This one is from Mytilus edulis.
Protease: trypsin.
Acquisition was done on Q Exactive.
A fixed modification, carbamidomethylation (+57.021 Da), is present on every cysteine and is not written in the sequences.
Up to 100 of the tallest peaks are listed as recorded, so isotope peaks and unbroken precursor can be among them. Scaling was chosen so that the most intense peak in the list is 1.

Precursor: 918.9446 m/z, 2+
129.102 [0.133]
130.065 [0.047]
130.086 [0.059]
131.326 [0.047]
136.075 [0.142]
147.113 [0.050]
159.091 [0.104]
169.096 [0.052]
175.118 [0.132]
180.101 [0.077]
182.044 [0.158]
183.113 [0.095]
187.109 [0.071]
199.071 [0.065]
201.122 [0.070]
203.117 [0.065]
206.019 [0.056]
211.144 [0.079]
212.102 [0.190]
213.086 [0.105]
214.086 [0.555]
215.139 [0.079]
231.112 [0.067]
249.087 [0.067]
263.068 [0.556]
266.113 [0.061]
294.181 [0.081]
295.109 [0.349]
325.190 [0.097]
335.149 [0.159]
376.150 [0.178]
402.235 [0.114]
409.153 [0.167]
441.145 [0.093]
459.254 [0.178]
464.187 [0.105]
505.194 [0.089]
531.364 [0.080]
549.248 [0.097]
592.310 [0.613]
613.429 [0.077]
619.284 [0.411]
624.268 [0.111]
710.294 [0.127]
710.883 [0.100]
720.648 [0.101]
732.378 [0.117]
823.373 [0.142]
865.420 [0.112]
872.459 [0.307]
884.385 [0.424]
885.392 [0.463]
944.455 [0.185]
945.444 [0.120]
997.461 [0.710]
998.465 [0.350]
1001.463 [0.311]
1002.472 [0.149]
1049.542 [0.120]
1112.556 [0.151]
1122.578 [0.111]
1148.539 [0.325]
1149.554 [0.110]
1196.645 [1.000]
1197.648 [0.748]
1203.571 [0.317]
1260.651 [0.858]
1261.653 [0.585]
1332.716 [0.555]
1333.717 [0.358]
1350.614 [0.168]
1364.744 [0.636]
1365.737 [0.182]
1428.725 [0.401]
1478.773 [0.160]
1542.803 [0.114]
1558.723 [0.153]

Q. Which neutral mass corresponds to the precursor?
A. The value is 1835.875 Da, the product of (m/z − 1.00728) and 2.

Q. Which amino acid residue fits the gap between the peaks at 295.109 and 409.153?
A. Taking the difference yields 114.044, in agreement with asparagine (N), residue mass 114.043.

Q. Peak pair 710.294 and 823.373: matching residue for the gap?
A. The gap amounts to 113.079; the matching residue is leucine or isoleucine (L/I) at residue mass 113.084.

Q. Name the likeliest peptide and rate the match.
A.
1. FM(ox)NPAPNILIM(ox)VECR, probability 0.99

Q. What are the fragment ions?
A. 175.118: y1, 335.149: y2, 464.187: y3, 710.294: y5, 823.373: y6, 1049.542: y8, 1260.651: y10, 1428.725: y12, 295.109: b2, 409.153: b3, 872.459: y7-CH4SO, 1196.645: y10-CH4SO, 1478.773: y13-CH4SO, 231.112: b2-CH4SO, 884.385: b8-NH3, 997.461: b9-NH3, 376.150: int(M(ox)VE), 885.392: b8-NH3 iso1, 998.465: b9-NH3 iso1, 1197.648: y10-CH4SO iso1, 1261.653: y10 iso1

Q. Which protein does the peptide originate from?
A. ATP1B (MEDL_16794, A0A8S3R2X9), residues 274 to 288.

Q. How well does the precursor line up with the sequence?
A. From the calculated m/z, 918.9439, an error of +0.8 ppm follows.